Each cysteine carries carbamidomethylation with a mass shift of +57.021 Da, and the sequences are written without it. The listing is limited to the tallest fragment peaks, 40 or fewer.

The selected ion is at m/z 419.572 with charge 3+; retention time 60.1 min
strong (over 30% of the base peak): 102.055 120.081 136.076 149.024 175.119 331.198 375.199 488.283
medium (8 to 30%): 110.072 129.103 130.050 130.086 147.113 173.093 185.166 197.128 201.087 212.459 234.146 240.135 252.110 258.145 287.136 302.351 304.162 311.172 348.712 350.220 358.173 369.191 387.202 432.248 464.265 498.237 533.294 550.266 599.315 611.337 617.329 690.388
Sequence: VLHNFLTTPSK (firm)
Matched intensity: 35%
Taxon: Saccharomyces cerevisiae
Order not fixed by the main ion series: V1-H3
Annotated peaks: 147.113 = y1; 234.146 = y2; 331.198 = y3; 432.248 = y4; 533.294 = y5; 350.220 = b3; 464.265 = b4; 611.337 = b5; 129.103 = y1-H2O; 130.086 = y1-NH3; 258.145 = y5-H2O^2; 185.166 = a2; 110.072 = imm. H; 120.081 = imm. F

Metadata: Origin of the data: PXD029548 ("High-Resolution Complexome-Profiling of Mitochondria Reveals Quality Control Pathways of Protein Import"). Species sampled: Saccharomyces cerevisiae. Sample details: material: isolated mitochondria; extract: digitonin-solubilised protein complexes, blue native gel slice; fraction: gel slice 113. Proteolysis: trypsin. Run on Orbitrap Exploris 480.